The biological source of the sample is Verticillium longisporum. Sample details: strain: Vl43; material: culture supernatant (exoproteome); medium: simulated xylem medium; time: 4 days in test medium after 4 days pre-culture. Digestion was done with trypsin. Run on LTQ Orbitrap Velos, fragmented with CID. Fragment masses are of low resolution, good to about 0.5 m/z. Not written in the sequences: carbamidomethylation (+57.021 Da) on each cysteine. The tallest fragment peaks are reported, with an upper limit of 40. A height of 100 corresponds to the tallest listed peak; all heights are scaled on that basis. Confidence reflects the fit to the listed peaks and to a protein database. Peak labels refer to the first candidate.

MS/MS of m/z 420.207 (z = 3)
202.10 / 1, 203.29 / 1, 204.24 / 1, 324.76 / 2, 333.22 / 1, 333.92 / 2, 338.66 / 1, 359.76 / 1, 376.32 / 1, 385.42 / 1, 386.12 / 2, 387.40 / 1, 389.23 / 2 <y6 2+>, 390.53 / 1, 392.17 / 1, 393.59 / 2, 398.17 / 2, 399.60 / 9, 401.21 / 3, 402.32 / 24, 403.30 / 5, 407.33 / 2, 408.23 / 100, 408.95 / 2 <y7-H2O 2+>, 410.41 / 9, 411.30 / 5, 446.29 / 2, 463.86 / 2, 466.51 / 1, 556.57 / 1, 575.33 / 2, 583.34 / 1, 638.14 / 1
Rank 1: EHASGTTELWK
Reliability: 0.90
Modifications: none | Intensity explained: 2% | Bonds covered: 1 of 10